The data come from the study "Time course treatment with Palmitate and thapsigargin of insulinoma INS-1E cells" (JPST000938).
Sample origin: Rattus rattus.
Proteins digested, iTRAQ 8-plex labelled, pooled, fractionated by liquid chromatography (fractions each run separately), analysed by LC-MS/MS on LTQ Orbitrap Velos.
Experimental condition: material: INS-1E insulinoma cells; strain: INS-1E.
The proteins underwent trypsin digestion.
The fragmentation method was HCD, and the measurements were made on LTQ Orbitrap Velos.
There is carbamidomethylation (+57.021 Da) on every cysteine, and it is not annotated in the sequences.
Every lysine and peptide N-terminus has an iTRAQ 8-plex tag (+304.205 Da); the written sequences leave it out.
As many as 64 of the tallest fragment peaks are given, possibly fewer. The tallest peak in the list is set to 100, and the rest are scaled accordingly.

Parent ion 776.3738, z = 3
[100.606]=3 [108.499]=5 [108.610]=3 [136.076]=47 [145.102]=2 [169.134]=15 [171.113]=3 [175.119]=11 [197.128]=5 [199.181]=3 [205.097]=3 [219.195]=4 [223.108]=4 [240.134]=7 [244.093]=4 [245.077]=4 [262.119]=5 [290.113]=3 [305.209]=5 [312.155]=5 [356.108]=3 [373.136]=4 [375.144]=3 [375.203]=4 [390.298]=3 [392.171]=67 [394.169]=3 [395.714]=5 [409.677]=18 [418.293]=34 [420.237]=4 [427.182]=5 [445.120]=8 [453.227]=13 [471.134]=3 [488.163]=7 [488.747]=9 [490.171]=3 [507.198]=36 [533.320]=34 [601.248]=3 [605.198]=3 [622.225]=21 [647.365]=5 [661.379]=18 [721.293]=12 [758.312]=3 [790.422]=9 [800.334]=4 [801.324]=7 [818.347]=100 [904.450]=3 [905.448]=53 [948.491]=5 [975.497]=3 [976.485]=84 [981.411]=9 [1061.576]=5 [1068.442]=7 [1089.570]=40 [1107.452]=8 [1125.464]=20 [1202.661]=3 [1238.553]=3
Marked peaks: immonium Y = 136.076 | int(PV-CO) = 169.134 | int(LG) = 171.113 | y1 = 175.119 | int(PV) = 197.128 | int(DQ) = 244.093 | int(ED) = 245.077 | whole tag = 305.209 | int(PVD) = 312.155 | int(DQE) = 373.136 | y3-NH3 = 375.144 | a1 = 390.298 | y3 = 392.171 | y7(2+) = 409.677 | b1 = 418.293 | int(PVDD) = 427.182 | int(DQED) = 488.163 | y4-NH3 = 490.171 | y4 = 507.198 | b2 = 533.320 | y5-NH3 = 605.198 | y5 = 622.225 | b3 = 661.379 | y6 = 721.293 | b4 = 790.422 | y7-H2O = 800.334 | y7-NH3 = 801.324 | y7 = 818.347 | b5 = 905.448 | a6 = 948.491 | b6 = 976.485 | y8 = 981.411 | a7 = 1061.576 | y9 = 1068.442 | b7 = 1089.570 | y10-H2O = 1107.452 | y10 = 1125.464 | b8 = 1202.661 | y11 = 1238.553
Call: LDQEDALLGSYPVDDGCR
Estimated probability: 99%
Mods: only the fixed ones
Elemental formula: C91[13C]7H155N26[15N]O36S
Share of listed intensity explained: 87%
Bond coverage: 16 of 17
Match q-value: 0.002
Observed mass: 2326.100 Da
Stretches of unproven order: G16-C17